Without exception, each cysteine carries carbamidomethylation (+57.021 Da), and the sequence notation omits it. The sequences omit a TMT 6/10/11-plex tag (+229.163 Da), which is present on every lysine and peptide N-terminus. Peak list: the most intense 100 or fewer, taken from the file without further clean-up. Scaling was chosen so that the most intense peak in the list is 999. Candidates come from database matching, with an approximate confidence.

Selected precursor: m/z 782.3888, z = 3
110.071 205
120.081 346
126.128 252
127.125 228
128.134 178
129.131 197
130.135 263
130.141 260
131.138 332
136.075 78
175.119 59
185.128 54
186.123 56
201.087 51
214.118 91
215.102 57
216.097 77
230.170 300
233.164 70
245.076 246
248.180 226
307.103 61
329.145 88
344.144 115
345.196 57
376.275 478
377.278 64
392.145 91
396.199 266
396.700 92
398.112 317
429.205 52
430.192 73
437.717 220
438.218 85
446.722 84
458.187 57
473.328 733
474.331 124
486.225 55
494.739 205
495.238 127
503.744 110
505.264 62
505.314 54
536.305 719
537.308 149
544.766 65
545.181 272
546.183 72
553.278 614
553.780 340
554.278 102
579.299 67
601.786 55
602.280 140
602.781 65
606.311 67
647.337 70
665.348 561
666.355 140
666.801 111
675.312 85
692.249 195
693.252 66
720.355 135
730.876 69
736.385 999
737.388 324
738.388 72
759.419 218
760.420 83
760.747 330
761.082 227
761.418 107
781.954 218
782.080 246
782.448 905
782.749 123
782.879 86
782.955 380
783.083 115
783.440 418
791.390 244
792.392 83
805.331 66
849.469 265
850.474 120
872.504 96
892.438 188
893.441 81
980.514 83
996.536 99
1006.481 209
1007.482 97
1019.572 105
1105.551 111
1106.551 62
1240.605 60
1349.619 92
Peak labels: 376.275 = y1 +K | 536.305 = y2 +C | 665.348 = y3 +E | 736.385 = y4 +A | 849.469 = y5 +I | 996.536 = y6 +F | 1240.605 = y8 +DE | 505.264 = b2 +M[Oxidation]Q | 606.311 = b3 +T | 720.355 = b4 +N | 791.390 = b5 +A | 892.438 = b6 +T | 1006.481 = b7 +N | 1105.551 = b8 +V | 1349.619 = b10 +DE | 647.337 = y3-H2O | 329.145 = NVD internal | 344.144 = VDE internal | 392.145 = DEF internal | 430.192 = TNVD internal | 458.187 = NVDE internal | 120.081 = imm F | 230.170 = cleaved tag | 126.128 = reporter ion | 127.125 = reporter ion | 128.134 = reporter ion | 129.131 = reporter ion | 130.135 = reporter ion | 130.141 = reporter ion | 131.138 = reporter ion | 377.278 = y1 isotope | 537.308 = y2 isotope | 666.355 = y3 isotope | 737.388 = y4 isotope | 738.388 = y4 2nd isotope | 792.392 = b5 isotope | 850.474 = y5 isotope | 893.441 = b6 isotope | 1007.482 = b7 isotope | 1106.551 = b8 isotope
Candidate sequences:
1. M[Oxidation]QTNATNVDEFIAECK, 0.99
PTMs: oxidation on M1; Formula: C93[13C]8H163N23[15N]2O34S2; Calculated monoisotopic mass: 2344.1445 Da; Error: +0.0 ppm; Backbone bonds with an ion: 13 of 15; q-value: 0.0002; Protein: Tetratricopeptide repeat protein (DQK91_19610, A0A6P1ZFD9); Stretches of unproven order: M1-Q2, D9-E10

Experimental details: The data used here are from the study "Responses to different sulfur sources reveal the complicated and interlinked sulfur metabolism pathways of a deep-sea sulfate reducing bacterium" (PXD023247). Derived from Oceanidesulfovibrio marinus. Sample details: run type: fraction series; strain: CS1; material: cells. enzyme=trypsin. Instrument: Q Exactive Plus, HCD.